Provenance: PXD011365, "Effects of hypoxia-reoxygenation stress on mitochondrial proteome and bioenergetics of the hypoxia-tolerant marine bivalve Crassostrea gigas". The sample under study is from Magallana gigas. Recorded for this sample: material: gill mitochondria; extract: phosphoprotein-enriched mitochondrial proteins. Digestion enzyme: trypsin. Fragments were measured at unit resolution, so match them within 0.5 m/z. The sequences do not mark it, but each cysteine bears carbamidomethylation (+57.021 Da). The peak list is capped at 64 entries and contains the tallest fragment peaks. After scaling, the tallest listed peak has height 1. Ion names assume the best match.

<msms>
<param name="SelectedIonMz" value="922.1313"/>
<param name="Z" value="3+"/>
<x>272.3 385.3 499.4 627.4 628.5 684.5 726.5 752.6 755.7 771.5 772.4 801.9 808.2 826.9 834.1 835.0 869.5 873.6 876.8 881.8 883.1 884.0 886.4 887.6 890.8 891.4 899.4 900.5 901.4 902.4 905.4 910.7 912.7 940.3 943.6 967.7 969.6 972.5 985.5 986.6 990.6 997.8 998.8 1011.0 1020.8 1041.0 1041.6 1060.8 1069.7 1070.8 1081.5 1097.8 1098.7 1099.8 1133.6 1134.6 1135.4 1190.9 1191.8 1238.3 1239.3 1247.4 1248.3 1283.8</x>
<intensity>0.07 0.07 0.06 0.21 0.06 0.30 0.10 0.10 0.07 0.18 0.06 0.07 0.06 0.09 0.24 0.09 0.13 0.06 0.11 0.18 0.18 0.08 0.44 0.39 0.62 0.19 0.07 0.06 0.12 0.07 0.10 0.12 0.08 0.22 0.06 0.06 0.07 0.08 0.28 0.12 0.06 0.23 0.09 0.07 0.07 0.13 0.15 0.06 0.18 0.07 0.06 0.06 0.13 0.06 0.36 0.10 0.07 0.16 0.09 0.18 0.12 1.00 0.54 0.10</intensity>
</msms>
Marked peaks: 272.3: y2; 385.3: y3; 499.4: y4; 627.4: y6; 684.5: y7; 771.5: y8; 886.4: y9; 985.5: y10; 1098.7: y11; 752.6: b13++; 834.1: b14++; 890.8: b15++; 940.3: b16++; 997.8: b17++; 1041.0: b18++; 1069.7: b19++; 1190.9: b22++; 1247.4: b23++; 869.5: y9-NH3; 1238.3: b23-H2O++; 1133.6: b10 or b21++; 628.5: y6 13C; 772.4: y8 13C; 986.6: y10 13C; 1099.8: y11 13C
Best candidate: AQEIAQQNHLPCIYLVDSGGANLPR - very strong
Modified residues: only the fixed ones
Formula: C119H190N36O38S
Calculated monoisotopic mass: 2763.3762 Da
Mass error: -1.5 ppm
Share of listed intensity explained: 57%
Cleavages seen: 10 of 24
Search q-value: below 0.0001
Neutral mass: 2763.372 Da
Order not fixed by the main ion series: A1-I13, G20-A21, P24-R25